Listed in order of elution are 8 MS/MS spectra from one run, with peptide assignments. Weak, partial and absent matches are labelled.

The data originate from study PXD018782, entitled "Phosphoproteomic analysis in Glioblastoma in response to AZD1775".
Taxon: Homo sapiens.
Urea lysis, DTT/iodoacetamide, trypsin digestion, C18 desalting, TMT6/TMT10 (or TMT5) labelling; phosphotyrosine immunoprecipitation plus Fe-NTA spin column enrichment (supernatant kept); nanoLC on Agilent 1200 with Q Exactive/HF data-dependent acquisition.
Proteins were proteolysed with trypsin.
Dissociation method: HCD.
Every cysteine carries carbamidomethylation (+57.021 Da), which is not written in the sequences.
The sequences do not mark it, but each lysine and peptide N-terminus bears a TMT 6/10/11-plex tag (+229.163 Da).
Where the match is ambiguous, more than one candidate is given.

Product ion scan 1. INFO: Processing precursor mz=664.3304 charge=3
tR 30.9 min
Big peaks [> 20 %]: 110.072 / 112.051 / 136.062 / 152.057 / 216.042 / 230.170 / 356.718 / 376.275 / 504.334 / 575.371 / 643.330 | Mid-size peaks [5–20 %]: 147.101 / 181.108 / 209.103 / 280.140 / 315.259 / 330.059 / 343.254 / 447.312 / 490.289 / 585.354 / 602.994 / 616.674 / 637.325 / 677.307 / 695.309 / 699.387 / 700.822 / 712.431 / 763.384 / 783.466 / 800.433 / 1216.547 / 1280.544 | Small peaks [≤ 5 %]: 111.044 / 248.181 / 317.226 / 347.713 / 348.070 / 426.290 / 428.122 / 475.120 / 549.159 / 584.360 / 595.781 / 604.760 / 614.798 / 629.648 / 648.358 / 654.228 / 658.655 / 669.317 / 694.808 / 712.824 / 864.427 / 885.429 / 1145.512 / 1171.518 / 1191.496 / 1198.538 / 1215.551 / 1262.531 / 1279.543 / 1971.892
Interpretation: LM(ox)TGDTY(ph)TAHAGAK
Probability: 99%
Calculated monoisotopic mass: 1989.9637 Da | Error: +2.9 ppm
Identified fragments: 110.07 H immonium | 181.11 internal AH-28 | 209.10 internal AH | 216.04 Y(ph) immonium | 230.17 cleaved tag | 280.14 internal AHA | 315.26 a1 | 343.25 b1 | 356.72 y5^2 | 376.28 y1 | 426.29 b2-64 | 447.31 y2 | 490.29 b2 | 504.33 y3 | 575.37 y4 | 584.36 b4-64 | 614.80 y9^2 | 648.36 b4 | 658.66 prec-17^3 | 699.39 b5-64 | 700.82 y11^2 | 712.43 y5 | 763.38 b5 | 783.47 y6 | 800.43 b6-64 | 864.43 b6 | 1215.55 b9-64 | 1216.55 b9-64+i | 1279.54 b9

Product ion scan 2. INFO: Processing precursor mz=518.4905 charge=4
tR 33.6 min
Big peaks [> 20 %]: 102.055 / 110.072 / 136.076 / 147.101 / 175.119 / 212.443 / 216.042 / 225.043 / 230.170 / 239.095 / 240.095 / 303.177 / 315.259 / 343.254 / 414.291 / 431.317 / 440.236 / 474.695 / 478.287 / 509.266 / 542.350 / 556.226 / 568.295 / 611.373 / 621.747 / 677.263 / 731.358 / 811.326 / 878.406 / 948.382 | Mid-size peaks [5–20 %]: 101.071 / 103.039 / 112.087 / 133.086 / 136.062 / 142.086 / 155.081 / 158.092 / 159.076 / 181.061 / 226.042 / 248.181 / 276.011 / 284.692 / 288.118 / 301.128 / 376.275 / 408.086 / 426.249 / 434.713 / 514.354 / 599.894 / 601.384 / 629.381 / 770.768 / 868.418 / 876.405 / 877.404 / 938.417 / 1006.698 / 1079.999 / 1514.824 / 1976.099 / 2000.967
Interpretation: LAQSAEMYHY(ph)QHQR
Probability: 70%
Also possible: LAQSAEMY(ph)HYQHQR (confidence 25%)
Protein match: Neural proliferation differentiation and control protein 1 (NPDC1, Q9NQX5)
Identified fragments under the best match: 101.07 Q immonium | 102.06 E immonium | 110.07 H immonium | 112.09 R-17 immonium | 136.08 Y immonium | 158.09 y1-17 | 159.08 internal SA | 175.12 y1 | 216.04 Y(ph) immonium | 230.17 cleaved tag | 288.12 internal SAE | 301.13 internal YH | 303.18 y2 | 315.26 a1 | 343.25 b1 | 414.29 b2 | 440.24 y3 | 474.70 y6^2 | 514.35 a3 | 542.35 b3 | 556.23 y7^2 | 568.30 y4 | 601.38 a4 | 611.37 b4-18 | 621.75 y8^2 | 629.38 b4 | 677.26 y9-18^2 | 811.33 y5 | 948.38 y6

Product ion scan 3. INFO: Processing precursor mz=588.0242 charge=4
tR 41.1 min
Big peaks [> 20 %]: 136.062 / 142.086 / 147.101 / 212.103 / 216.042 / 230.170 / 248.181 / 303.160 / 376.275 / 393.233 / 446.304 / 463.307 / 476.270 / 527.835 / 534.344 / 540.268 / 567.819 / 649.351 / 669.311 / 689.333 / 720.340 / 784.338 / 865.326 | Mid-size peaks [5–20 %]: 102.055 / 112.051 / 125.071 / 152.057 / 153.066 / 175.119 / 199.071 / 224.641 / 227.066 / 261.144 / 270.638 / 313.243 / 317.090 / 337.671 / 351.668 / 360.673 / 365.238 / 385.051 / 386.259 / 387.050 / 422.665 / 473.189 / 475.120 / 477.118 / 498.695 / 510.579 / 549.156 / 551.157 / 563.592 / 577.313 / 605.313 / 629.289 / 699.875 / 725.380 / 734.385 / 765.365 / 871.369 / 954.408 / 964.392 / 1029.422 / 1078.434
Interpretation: YM(ox)EDS(ph)TYY(ph)KASK
Probability: 40%
Also possible: YM(ox)EDST(ph)YY(ph)KASK (confidence 25%); YM(ox)EDS(ph)TY(ph)YKASK (confidence 15%); YM(ox)EDST(ph)Y(ph)YKASK (confidence 15%)
Protein match: Focal adhesion kinase 1 (PTK2, Q05397)
Identified fragments under the best match: 102.06 E immonium | 216.04 Y(ph) immonium | 230.17 cleaved tag | 365.24 a1 | 376.28 y1 | 393.23 b1 | 446.30 y4^2 | 463.31 y2 | 476.27 b2-64 | 534.34 y3 | 540.27 b2 | 567.82 y5^2 | 605.31 b3-64 | 649.35 y6^2 | 669.31 b3 | 699.88 y7^2 | 720.34 b4-64 | 734.39 y8-98^2 | 784.34 b4 | 954.41 b6-98

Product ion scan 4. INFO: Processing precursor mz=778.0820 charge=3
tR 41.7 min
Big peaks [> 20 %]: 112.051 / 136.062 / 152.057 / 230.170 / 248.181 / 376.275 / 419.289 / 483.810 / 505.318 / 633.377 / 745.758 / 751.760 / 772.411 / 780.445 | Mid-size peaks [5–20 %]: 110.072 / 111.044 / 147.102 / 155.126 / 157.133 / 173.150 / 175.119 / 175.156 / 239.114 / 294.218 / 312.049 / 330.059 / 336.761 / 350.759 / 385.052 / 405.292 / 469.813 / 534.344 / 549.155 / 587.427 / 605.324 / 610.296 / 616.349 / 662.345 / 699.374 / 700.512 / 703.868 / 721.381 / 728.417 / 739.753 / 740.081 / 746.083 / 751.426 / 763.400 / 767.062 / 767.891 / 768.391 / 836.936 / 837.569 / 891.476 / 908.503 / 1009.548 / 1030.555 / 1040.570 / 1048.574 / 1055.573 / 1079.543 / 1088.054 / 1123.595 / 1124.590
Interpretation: KLHEY(ph)NTQFQEK
Probability: 99%
Calculated monoisotopic mass: 2331.2233 Da | Error: +0.4 ppm | Protein match: Phosphatidylinositol 3-kinase regulatory subunit alpha (PIK3R1, P27986)
Identified fragments: 110.07 H immonium | 230.17 cleaved tag | 294.22 b1^2 | 350.76 b2^2 | 376.28 y1 | 419.29 b3^2 | 483.81 b4^2 | 505.32 y2 | 587.43 b1 | 605.32 b5^2 | 616.35 y3-17 | 633.38 y3 | 662.35 b6^2 | 700.51 b2 | 703.87 b7-18^2 | 767.89 b8-18^2 | 768.39 b8-17^2 | 772.41 prec-17^3 | 780.45 y4 | 837.57 b3 | 891.48 y5-17 | 908.50 y5 | 1009.55 y6 | 1123.60 y7 | 1124.59 y7+i

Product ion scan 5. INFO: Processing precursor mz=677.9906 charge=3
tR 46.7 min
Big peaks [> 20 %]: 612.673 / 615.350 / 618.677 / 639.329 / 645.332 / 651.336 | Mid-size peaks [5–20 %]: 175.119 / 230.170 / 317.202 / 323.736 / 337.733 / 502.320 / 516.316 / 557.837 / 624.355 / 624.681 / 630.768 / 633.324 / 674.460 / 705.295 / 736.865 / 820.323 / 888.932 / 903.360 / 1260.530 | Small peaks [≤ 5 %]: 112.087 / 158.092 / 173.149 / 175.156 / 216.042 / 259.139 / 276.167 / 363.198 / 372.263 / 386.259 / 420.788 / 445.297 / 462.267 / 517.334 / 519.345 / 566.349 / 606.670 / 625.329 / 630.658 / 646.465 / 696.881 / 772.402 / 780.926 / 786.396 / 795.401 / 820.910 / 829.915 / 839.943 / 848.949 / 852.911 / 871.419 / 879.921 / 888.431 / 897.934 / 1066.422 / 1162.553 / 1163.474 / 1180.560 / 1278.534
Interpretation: SKPPYT(ph)DY(ph)VSTR
Probability: 99%
Calculated monoisotopic mass: 2030.9521 Da | Error: -1.1 ppm | Protein match: Serine/threonine-protein kinase ICK (CILK1, Q9UPZ9)
Identified fragments: 112.09 R-17 immonium | 158.09 y1-17 | 175.12 y1 | 216.04 Y(ph) immonium | 230.17 cleaved tag | 259.14 y2-17 | 276.17 y2 | 317.20 b1 | 337.73 b2^2 | 363.20 y3 | 386.26 b3^2 | 462.27 y4 | 516.32 b5^2 | 557.84 b6-98^2 | 615.35 b7-98^2 | 630.77 y10-98^2 | 645.33 prec-98^3 | 646.47 a2 | 674.46 b2 | 705.30 y5 | 736.87 b8-98^2 | 786.40 b9-98^2 | 820.32 y6 | 829.92 b10-98^2 | 903.36 y7-98 | 1066.42 y8-98 | 1163.47 y9-98 | 1260.53 y10-98

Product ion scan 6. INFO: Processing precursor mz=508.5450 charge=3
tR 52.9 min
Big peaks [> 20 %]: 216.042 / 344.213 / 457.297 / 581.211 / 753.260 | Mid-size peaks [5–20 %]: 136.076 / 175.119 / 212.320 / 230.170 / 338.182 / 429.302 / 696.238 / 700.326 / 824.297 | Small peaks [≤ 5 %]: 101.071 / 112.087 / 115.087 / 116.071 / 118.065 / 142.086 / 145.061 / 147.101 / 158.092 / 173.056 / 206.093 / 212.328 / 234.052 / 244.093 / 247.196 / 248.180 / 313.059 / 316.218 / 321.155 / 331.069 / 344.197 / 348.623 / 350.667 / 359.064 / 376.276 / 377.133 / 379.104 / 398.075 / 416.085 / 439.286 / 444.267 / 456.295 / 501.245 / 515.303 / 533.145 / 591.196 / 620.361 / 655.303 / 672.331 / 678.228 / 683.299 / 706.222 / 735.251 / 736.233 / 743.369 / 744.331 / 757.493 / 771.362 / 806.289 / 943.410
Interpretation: NLY(ph)AGDY(ph)YR
Probability: 99%
Calculated monoisotopic mass: 1522.6098 Da | Error: +2.2 ppm | Protein match: Epithelial discoidin domain-containing receptor 1 (DDR1, Q08345)
Identified fragments: 112.09 R-17 immonium | 136.08 Y immonium | 145.06 internal GD-28 | 158.09 y1-17 | 173.06 internal GD | 175.12 y1 | 216.04 Y(ph) immonium | 230.17 cleaved tag | 244.09 internal AGD | 316.22 a1 | 321.16 y2-17 | 331.07 internal DY(ph)-28 | 338.18 y2 | 344.21 b1 | 348.62 y4^2 | 359.06 internal DY(ph) | 377.13 y5^2 | 416.09 internal GDY(ph) | 429.30 a2 | 439.29 b2-18 | 457.30 b2 | 581.21 y3 | 672.33 a3 | 678.23 y4-18 | 683.30 b3-17 | 696.24 y4 | 700.33 b3 | 735.25 y5-18 | 736.23 y5-17 | 743.37 a4 | 753.26 y5 | 771.36 b4 | 806.29 y6-18 | 824.30 y6 | 943.41 b6

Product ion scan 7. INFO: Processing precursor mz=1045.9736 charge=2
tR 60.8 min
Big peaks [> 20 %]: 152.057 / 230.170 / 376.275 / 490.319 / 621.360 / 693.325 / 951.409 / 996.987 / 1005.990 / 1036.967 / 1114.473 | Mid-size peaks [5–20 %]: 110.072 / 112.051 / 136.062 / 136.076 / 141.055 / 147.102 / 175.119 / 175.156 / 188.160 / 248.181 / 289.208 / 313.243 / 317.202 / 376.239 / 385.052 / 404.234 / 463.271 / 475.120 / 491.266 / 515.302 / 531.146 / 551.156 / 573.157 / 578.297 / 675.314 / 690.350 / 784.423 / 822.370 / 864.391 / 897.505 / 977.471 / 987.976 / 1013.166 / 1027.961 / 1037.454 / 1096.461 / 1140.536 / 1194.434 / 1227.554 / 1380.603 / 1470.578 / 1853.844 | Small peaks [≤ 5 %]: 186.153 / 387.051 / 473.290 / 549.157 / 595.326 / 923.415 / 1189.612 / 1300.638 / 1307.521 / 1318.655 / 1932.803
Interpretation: SSSSDEEYIY(ph)MNK
Probability: 95%
Calculated monoisotopic mass: 2089.9321 Da | Error: +0.3 ppm | Protein match: Actin filament-associated protein 1-like 2 (AFAP1L2, Q8N4X5)
Identified fragments: 136.08 Y immonium | 230.17 cleaved tag | 289.21 a1 | 317.20 b1 | 376.24 a2 | 376.28 y1 | 404.23 b2 | 463.27 a3 | 473.29 y2-17 | 490.32 y2 | 491.27 b3 | 578.30 b4 | 621.36 y3 | 675.31 b5-18 | 693.33 b5 | 822.37 b6 | 864.39 y4 | 923.42 a7 | 951.41 b7 | 977.47 y5 | 996.99 prec-98^2 | 1036.97 prec-18^2 | 1037.45 prec-17^2 | 1096.46 b8-18 | 1114.47 b8 | 1140.54 y6 | 1227.55 b9 | 1380.60 y8-18 | 1470.58 b10

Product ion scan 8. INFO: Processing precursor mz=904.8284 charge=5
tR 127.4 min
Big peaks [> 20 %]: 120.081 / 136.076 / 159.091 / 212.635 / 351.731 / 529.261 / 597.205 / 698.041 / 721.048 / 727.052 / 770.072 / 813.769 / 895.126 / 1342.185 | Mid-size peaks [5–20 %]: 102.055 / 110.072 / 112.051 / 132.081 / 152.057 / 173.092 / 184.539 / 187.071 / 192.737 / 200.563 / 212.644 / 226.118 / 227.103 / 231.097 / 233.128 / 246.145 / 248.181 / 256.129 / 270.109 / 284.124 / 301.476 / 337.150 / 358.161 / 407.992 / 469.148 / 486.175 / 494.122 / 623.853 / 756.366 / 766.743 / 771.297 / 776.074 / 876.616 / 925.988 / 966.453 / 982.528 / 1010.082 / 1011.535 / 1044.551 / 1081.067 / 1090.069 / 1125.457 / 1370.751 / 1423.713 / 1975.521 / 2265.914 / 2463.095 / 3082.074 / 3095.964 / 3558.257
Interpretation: KDPEERPTFEYLQSFLEDYFTATEPQY(ph)QPGENL
Probability: 90%
Calculated monoisotopic mass: 4519.1191 Da | Error: -3.0 ppm | Protein match: Tyrosine-protein kinase Fyn (FYN, P06241)
Identified fragments: 102.06 E immonium | 120.08 F immonium | 136.08 Y immonium | 173.09 internal TA | 187.07 internal GE | 226.12 internal PQ | 227.10 internal PE | 231.10 internal TE | 246.15 y2 | 284.12 internal PGE | 351.73 b2^2 | 358.16 y3-17 | 469.15 internal PQY(ph) | 529.26 y5 | 597.21 internal PQY(ph)Q | 698.04 b13^3 | 727.05 b14^3 | 776.07 b15^3 | 813.77 b16^3 | 895.13 b18^3 | 925.99 b11^2 | 982.53 b12^2 | 1081.07 b14-18^2 | 1090.07 b14^2 | 1125.46 y9 | 1342.19 b18^2 | 1423.71 b19^2